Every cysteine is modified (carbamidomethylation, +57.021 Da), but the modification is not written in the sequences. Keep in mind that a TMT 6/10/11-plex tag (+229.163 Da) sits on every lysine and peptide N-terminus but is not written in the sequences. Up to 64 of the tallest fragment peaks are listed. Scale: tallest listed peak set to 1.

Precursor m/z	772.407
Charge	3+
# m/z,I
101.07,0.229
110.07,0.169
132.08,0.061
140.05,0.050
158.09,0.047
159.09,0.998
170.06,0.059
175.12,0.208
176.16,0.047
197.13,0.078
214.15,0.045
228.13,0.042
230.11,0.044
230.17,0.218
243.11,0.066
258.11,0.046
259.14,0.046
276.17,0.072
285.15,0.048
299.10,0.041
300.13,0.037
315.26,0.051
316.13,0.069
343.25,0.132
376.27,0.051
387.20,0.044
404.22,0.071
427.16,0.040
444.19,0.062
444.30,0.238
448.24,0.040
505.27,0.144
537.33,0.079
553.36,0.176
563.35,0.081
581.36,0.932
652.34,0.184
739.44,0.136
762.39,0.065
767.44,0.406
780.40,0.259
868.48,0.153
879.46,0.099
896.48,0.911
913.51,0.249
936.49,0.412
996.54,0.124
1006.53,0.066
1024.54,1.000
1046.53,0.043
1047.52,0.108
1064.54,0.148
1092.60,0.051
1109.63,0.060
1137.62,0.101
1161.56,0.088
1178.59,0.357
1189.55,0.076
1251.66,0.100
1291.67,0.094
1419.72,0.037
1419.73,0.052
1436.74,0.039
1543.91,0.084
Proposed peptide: LTHWEQINQGVQFTQTR
Chance of being right: 99%
PTMs: only the fixed ones
Formula: C100[13C]4H160N29[15N]O30
Intensity explained: 90%
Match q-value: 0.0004
Measured neutral mass: 2314.199 Da
Stretches of unproven order: none
Identified fragments: 175.12 (y1), 276.17 (y2), 404.22 (y3), 505.27 (y4), 652.34 (y5), 780.40 (y6), 879.46 (y7), 936.49 (y8), 1064.54 (y9), 1178.59 (y10), 1291.67 (y11), 1419.73 (y12), 343.25 (b1), 444.30 (b2), 581.36 (b3), 767.44 (b4), 896.48 (b5), 1024.54 (b6), 1137.62 (b7), 1251.66 (b8), 1436.74 (b10), 158.09 (y1-NH3), 259.14 (y2-NH3), 387.20 (y3-NH3), 762.39 (y6-H2O), 1046.53 (y9-H2O), 1047.52 (y9-NH3), 1161.56 (y10-NH3), 563.35 (b3-H2O), 1006.53 (b6-H2O), 1419.72 (b10-NH3), 315.26 (a1), 553.36 (a3), 739.44 (a4), 868.48 (a5), 996.54 (a6), 1109.63 (a7), 228.13 (internal IN), 230.11 (internal TQ), 243.11 (internal NQ), 258.11 (internal EQ), 285.15 (internal QGV), 300.13 (internal NQG), 316.13 (internal WE), 444.19 (internal WEQ), 101.07 (immonium Q), 110.07 (immonium H), 159.09 (immonium W), 230.17 (intact tag)

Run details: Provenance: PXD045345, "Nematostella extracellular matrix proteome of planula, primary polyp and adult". Organism of origin: Nematostella vectensis. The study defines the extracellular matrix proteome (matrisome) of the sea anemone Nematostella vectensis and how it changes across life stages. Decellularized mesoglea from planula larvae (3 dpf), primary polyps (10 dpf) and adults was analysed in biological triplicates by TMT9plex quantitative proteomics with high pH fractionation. The digest was prepared with trypsin. Mass spectrometer: Q Exactive.